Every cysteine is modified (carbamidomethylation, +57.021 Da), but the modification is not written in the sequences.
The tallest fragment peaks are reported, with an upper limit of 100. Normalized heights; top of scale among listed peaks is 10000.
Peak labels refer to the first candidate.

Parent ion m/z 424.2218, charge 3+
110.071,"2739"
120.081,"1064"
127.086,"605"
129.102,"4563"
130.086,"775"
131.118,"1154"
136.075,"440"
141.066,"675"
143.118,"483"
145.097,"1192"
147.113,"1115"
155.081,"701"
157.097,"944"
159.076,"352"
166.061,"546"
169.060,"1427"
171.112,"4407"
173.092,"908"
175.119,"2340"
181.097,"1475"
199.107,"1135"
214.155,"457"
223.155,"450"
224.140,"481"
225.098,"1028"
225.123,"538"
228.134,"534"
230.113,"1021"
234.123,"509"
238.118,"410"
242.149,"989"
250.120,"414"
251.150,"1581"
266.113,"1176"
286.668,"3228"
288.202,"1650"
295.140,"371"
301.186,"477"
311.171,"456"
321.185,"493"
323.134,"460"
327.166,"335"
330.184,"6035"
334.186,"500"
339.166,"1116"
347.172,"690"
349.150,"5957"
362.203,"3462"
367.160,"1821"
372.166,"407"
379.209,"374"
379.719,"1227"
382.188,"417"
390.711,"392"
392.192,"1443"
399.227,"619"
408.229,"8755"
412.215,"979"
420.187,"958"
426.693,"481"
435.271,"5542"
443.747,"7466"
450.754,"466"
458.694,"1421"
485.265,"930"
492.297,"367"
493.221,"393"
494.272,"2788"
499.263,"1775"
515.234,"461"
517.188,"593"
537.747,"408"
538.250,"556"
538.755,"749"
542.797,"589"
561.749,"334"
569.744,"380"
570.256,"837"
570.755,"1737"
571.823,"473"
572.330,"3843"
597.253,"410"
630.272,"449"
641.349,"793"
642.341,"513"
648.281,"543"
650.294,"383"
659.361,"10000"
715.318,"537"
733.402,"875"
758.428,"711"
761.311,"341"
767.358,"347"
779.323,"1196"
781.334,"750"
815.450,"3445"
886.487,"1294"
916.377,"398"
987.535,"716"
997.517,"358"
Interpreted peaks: y1 +R 175.119; y2 +L 288.202; y3 +F 435.271; y4 +H 572.330; y4++ 286.668; y5 +S 659.361; y5++ 330.184; y6 +V 758.428; y6++ 379.719; y7 +G 815.450; y7++ 408.229; y8 +A 886.487; y8++ 443.747; y9 +T 987.535; y9++ 494.272; y10++ +P 542.797; y10+++ 362.203; y5-H2O 641.349; y7-H2O++ 399.227; y9-H2O++ 485.265; b2-H2O 169.060; b3-H2O 266.113; b4-H2O 367.160; a2 159.076; int. GP-CO 127.086; int. GV-CO 129.102; int. TA-CO 145.097; int. GP 155.081; int. GV 157.097; int. PT-CO 171.112; int. TA 173.092; int. PT-H2O 181.097; int. PT 199.107; int. SH 225.098; int. AGV 228.134; int. TAG 230.113; int. GPTA 327.166; int. SHF 372.166; immonium H 110.071; immonium F 120.081
Possible sequences:
1) EGPTAGVSHFLR | confident
Modified residues: none
Elemental formula: C56H87N17O17
Explained intensity: 68%
Backbone bonds with an ion: 10 of 11
Protein match: Interleukin-12 receptor subunit beta-1 (IL12RB1, P42701)
Protein positions: 67-78
Taxon: Homo sapiens
Measured neutral mass: 1269.644 Da

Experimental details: organism=Homo sapiens. Fragmentation = HCD.